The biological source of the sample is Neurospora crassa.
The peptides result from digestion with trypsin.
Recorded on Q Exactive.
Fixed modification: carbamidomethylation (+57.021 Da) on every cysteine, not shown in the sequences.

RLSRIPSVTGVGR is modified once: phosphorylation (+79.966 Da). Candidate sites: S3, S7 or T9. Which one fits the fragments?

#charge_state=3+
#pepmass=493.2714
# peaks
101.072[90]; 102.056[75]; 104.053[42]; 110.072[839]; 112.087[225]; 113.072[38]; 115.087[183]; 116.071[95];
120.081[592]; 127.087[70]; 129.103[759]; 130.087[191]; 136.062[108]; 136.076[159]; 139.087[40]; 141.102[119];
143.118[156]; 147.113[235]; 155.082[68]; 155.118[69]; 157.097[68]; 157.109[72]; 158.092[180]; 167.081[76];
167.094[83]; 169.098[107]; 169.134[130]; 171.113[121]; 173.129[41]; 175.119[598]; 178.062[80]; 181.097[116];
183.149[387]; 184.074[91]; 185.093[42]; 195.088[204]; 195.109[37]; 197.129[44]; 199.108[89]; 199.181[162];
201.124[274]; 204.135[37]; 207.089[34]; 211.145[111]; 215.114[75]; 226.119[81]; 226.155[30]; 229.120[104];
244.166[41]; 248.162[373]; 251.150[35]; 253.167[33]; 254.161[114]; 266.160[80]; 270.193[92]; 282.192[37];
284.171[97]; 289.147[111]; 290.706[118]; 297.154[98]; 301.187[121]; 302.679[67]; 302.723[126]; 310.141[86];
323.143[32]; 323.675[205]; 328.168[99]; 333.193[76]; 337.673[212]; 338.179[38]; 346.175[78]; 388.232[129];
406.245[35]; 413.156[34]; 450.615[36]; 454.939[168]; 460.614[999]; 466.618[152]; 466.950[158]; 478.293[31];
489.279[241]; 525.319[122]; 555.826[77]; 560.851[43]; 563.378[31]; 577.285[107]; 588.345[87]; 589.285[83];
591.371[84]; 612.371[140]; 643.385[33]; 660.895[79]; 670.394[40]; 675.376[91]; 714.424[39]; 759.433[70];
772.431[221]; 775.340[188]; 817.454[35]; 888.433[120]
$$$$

The observation of b4²⁺ at 297.154, y7 at 675.376 and y8 at 772.431 is consistent with S3 and inconsistent with S7. Ion evidence (b4²⁺ at 297.154, y5 at 489.279 and y8 at 772.431) fits S3, not T9. Site: S3. Peptide: RLS[+79.9663]RIPSVTGVGR.

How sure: 99%
Peak annotations: 112.087 is imm. R-NH3 | 127.087 is b2-NH3²⁺ | 157.109 is y1-H2O | 158.092 is y1-NH3 | 175.119 is y1 | 215.114 is y2-NH3 | 248.162 is b4-H3PO4²⁺ | 253.167 is b2-NH3 | 270.193 is b2 | 297.154 is b4²⁺ | 388.232 is y4 | 460.614 is prec-H3PO4³⁺ | 489.279 is y5 | 525.319 is b10-H3PO4²⁺ | 555.826 is y11-H3PO4²⁺ | 588.345 is y6 | 612.371 is y12-H3PO4²⁺ | 675.376 is y7 | 772.431 is y8